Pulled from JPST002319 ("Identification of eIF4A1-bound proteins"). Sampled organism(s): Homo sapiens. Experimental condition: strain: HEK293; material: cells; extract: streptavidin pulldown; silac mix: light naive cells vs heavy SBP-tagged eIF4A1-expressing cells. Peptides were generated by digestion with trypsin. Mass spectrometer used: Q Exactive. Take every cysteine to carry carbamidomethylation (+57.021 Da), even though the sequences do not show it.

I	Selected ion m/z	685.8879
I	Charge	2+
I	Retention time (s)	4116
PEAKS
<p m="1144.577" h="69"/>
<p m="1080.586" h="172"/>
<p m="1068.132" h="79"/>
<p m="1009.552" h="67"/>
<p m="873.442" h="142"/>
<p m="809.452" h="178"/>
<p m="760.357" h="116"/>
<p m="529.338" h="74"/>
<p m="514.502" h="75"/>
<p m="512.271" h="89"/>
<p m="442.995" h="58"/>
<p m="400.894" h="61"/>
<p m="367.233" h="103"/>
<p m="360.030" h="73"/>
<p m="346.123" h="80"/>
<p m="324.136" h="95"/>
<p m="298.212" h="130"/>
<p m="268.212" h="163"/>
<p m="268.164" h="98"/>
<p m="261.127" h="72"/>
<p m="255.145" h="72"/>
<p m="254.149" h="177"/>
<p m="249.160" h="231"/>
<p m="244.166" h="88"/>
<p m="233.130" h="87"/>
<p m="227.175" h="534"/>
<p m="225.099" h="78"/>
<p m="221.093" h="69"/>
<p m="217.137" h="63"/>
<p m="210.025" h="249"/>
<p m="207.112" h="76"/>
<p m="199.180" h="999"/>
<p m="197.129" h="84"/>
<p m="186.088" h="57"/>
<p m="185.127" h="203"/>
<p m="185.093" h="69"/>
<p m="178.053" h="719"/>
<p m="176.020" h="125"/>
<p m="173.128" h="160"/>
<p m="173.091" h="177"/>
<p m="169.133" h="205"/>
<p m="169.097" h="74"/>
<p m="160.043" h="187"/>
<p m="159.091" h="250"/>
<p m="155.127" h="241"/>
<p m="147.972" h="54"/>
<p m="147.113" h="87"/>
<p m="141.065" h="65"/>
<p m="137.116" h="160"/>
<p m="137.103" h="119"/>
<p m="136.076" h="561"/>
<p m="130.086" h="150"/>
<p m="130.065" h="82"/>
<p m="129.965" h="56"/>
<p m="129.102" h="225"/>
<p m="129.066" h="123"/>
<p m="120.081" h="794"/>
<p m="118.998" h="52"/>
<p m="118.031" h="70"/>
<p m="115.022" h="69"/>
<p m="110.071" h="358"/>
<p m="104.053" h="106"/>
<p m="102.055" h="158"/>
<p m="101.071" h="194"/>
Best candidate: IIATVLM(+15.99)TEDIK(+8.01) 0.99
Molecular formula: C54[13C]6H107N11[15N]2O20S
Calculated monoisotopic mass: 1369.7618 Da
Share of listed intensity explained: 29%
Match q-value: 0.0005
Taxon: Homo sapiens
Neutral mass: 1369.761 Da
Stretches of unproven order: T4-V5, M7-T8, E9-D10
Fragment annotation: [(102.055, "E immonium"), (104.053, "M immonium"), (137.116, "y1-H2O"), (155.127, "y1"), (199.180, "a2"), (227.175, "b2"), (268.212, "y2"), (298.212, "b3"), (346.123, "int(TED)"), (512.271, "y4"), (760.357, "y6"), (809.452, "y7-CH4SO"), (873.442, "y7")]